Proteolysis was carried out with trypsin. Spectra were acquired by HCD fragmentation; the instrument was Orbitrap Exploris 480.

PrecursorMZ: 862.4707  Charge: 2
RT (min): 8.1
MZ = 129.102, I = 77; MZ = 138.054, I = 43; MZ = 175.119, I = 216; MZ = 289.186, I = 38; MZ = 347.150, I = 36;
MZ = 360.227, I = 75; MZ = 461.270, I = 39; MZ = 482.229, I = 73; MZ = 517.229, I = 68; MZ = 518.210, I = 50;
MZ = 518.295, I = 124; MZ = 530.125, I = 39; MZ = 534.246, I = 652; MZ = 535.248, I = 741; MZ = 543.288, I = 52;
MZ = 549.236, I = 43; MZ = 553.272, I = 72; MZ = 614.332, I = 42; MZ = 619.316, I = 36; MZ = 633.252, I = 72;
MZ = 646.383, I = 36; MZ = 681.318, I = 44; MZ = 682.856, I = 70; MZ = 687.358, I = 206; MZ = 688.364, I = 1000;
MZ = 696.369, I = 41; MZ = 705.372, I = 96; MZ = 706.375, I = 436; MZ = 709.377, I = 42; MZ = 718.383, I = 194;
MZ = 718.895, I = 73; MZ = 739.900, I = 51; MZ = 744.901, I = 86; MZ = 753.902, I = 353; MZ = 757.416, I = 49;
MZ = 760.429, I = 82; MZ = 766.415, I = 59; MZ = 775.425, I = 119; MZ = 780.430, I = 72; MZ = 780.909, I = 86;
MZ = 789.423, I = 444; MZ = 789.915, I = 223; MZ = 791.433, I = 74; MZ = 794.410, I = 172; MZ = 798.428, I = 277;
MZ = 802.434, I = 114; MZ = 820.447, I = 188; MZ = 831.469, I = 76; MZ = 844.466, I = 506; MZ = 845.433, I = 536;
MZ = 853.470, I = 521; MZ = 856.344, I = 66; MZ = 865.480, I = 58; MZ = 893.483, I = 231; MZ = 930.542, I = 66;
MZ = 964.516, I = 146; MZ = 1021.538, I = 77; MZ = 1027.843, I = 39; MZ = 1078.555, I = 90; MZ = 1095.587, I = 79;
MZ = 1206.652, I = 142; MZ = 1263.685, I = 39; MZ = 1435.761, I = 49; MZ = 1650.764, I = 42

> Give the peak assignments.
ion	m/z
y3 +AAK	289.186
y4 +A	360.227
y5 +T	461.270
y6 +G	518.295
y7 +K	646.383
y9 +GG	760.429
y10 +A	831.469
y11 +V	930.542
y17²⁺	718.895
b4	482.229
b5 +A	553.272
b7 +GA	681.318
b8 +I	794.410
b9 +V	893.483
b10 +A	964.516
b11 +G	1021.538
b12 +G	1078.555
b13 +K	1206.652
b14 +G	1263.685
b15²⁺ +T	682.856
b16 +A	1435.761
b16²⁺	718.383
b17²⁺ +A	753.902
b18²⁺ +A	789.423
y1-H2O	129.102
y18-H2O²⁺	775.425
b5-H2O	535.248
b16-H2O²⁺	709.377
b17-H2O²⁺	744.901
b18-H2O²⁺	780.430
b18-NH3²⁺	780.909
a8	766.415
a9	865.480
precursor-H2O²⁺	853.470

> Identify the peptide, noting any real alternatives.
RMGHAGAIVAGGKGTAAAK (almost certain, 99%)

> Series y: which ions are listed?
y3, y4, y5, y6, y7, y9, y10, y11 and y17.

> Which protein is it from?
Succinate--CoA ligase [ADP-forming] subunit alpha (sucD, B2UMH4), residues 246 to 264.